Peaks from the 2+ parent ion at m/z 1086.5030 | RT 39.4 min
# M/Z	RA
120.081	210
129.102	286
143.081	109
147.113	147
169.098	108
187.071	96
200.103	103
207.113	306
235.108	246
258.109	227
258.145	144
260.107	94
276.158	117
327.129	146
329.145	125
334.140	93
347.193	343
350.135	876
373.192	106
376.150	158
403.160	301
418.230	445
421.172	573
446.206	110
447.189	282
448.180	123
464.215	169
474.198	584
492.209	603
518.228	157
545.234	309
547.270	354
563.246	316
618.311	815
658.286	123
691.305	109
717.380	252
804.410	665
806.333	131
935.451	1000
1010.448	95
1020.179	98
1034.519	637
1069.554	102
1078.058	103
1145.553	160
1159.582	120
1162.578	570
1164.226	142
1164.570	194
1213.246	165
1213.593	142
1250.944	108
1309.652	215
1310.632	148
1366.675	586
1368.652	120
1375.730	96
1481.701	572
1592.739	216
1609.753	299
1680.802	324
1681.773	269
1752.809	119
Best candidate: SFDAAAQDGFQVMSVAEAAEK
Est. probability: 99%
Modifications: none; Chemical formula: C93H142N24O34S; Calculated mass: 2170.9841 Da; Precursor mass error: +3.4 ppm; Matched intensity: 81%; Order not fixed by the main ion series: S1-F2
Interpreted peaks:
  120.081 immonium F
  129.102 y1-18
  143.081 internal-AA
  147.113 y1
  187.071 internal-DA
  200.103 internal-AQ
  207.113 a2
  235.108 b2
  258.109 internal-DAA
  258.145 y2-18
  276.158 y2
  329.145 internal-DAAA
  334.140 internal-FDA
  347.193 y3
  350.135 b3
  403.160 b4-18
  418.230 y4
  421.172 b4
  446.206 internal-QVMS
  448.180 internal-QDGF
  464.215 a5
  474.198 b5-18
  492.209 b5
  545.234 b6-18
  547.270 y5
  563.246 b6
  618.311 y6
  691.305 b7
  717.380 y7
  804.410 y8
  806.333 b8
  935.451 y9
  1034.519 y10
  1145.553 y11-17
  1162.578 y11
  1309.652 y12
  1366.675 y13
  1481.701 y14
  1592.739 y15-17
  1609.753 y15
  1680.802 y16

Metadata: The sample was obtained from Akkermansia muciniphila ATCC BAA-835. Proteins were cut into peptides with trypsin. Peptides were fragmented with HCD and the spectra were recorded on Orbitrap Exploris 480.